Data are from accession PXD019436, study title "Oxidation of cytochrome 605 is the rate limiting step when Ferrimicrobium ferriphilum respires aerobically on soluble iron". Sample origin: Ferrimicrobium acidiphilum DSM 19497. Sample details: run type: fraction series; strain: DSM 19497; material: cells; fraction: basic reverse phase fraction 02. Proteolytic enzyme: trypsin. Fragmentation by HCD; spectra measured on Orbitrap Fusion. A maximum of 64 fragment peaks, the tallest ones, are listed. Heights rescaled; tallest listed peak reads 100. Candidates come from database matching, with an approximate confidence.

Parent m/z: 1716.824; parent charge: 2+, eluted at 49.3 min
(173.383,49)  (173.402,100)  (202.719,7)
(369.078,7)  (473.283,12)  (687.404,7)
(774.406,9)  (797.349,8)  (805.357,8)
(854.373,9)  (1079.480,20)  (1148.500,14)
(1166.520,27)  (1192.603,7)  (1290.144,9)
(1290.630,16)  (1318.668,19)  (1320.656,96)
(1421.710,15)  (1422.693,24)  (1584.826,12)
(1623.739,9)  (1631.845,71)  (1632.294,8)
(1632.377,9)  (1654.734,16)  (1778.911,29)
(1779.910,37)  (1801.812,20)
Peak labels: 473.283: y4, 774.406: y7, 797.349: b8, 854.373: b9, 1079.480: b12, 1148.500: b13-18, 1166.520: b13, 1290.144: y24(2+), 1318.668: y25(2+), 1320.656: y12, 1421.710: y13, 1631.845: y15, 1654.734: b17, 1778.911: y16, 1779.910: y16 isotope, 1801.812: b18
Plausible peptides: {"GGTAYFAEGPGASPN[Deamidated]YIFPLTPSTNFSVDNLAR": "85%", "anything else": "15%"}
PTMs: deamidation on N15; Explained intensity: 61%; Bonds covered: 10 of 32; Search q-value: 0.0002; Taxon: Ferrimicrobium acidiphilum; Measured neutral mass: 3431.633 Da; Residues whose order the peaks leave open: G1-E8, P10-A12, P14-I17, P19-L20, P22-F26, S27-D29, N30-R33